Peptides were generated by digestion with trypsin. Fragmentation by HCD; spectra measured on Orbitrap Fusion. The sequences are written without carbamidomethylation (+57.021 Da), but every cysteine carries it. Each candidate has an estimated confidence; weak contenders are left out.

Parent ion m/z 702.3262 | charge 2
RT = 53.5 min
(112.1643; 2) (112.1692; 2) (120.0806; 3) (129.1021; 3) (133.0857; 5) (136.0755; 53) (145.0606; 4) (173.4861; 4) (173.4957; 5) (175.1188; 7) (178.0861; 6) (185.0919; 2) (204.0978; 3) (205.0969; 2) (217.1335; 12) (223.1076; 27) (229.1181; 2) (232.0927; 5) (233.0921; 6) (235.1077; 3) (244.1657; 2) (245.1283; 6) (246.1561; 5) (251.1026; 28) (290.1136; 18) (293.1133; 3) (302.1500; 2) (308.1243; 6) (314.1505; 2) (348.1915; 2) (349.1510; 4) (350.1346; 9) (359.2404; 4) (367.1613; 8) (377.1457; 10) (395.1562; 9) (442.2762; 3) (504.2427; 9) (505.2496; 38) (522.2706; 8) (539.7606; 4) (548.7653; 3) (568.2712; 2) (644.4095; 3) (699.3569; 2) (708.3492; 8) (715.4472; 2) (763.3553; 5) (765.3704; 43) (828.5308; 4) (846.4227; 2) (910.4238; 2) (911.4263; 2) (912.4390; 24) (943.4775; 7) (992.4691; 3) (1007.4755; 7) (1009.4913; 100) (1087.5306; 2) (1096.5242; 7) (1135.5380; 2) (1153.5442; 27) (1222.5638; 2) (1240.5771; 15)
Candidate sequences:
1) YSGSPFGWM(diox)IAR (0.85)
Mods: dioxidation on M9
Formula: C64H90N16O18S
Calculated mass: 1402.6340 Da
Mass error: +2.8 ppm
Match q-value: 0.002
Neutral mass: 1402.638 Da
Order not fixed by the main ion series: none
Fragment ions:
1009.4913,y8
136.0755,imm Y
765.3704,y6
505.2496,y8²⁺
251.1026,b2
223.1076,a2
1153.5442,y10
912.4390,y7
290.1136,b3-H2O
1240.5771,y11
217.1335,internal PF-CO
377.1457,b4-H2O
395.1562,b4
522.2706,y4
708.3492,y5
367.1613,a4
175.1188,y1
1096.5242,y9
308.1243,b3
245.1283,internal PF
233.0921,b2-H2O
246.1561,y2
232.0927,internal SGS
539.7606,y9-H2O²⁺
145.0606,internal SG
359.2404,y3
548.7653,y9²⁺
120.0806,imm F
992.4691,y8-NH3
302.1500,internal PFG
1222.5638,y11-H2O
205.0969,internal FG
568.2712,y10-H2O²⁺
1135.5380,y10-H2O
185.0919,internal SP